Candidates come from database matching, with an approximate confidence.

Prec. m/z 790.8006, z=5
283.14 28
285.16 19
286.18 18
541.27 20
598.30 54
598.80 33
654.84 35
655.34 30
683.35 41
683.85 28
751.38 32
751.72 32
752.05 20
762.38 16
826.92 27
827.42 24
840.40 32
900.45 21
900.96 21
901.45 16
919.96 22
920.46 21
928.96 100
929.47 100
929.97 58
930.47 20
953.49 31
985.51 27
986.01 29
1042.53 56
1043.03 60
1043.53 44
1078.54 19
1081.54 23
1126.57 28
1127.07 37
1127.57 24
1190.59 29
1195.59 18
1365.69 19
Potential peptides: unknown

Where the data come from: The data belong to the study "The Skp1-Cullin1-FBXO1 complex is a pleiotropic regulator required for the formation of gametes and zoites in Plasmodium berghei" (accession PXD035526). organism=Plasmodium berghei anka. Sample conditions: strain: ANKA; extract: anti-HA co-immunoprecipitation. MS2 resolution: low (0.5 m/z tolerance).